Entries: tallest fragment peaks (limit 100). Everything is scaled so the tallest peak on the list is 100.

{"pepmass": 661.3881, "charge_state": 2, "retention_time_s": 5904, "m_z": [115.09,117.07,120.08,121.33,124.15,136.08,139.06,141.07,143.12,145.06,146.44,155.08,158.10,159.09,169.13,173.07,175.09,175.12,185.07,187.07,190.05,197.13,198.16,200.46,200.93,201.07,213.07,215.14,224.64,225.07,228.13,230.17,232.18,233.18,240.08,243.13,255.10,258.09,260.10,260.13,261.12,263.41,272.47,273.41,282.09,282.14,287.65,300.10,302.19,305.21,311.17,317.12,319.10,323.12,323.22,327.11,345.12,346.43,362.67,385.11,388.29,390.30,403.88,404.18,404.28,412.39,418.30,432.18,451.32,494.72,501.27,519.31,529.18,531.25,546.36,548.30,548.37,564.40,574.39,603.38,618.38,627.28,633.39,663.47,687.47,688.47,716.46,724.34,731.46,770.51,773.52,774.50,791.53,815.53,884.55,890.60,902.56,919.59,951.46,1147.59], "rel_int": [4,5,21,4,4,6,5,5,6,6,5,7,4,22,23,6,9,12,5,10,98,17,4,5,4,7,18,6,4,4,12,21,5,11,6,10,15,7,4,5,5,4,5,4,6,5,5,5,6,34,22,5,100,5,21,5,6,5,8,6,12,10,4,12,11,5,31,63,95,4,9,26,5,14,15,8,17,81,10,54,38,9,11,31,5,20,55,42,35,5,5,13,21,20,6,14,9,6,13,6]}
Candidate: [+42.0106]-M[+15.9949]ELVQVLK[+304.2071]
Confidence: 0.99
Could also be: -
Monoisotopic mass: 1320.7648 Da
Explained intensity: 39%
Cleavages seen: 7 of 7
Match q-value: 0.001
From protein: NADH dehydrogenase [ubiquinone] 1 alpha subcomplex subunit 12 (NDUFA12, Q9UI09)
Residues: 1-8
Species: Homo sapiens
Precursor neutral mass: 1320.762 Da
Stretches of unproven order: none
Ion assignments: 190.05 b1+ | 255.10 b2-CH4SO+ | 305.21 whole tag | 319.10 b2+ | 404.18 a3+ | 432.18 b3+ | 451.32 y1+ | 531.25 b4+ | 564.40 y2+ | 663.47 y3+ | 773.52 y4-H2O+ | 774.50 y4-NH3+ | 791.53 y4+ | 890.60 y5+

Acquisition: Sample from Homo sapiens. The peptides come from proteins digested with trypsin. Run on Orbitrap Exploris 480, fragmented with HCD.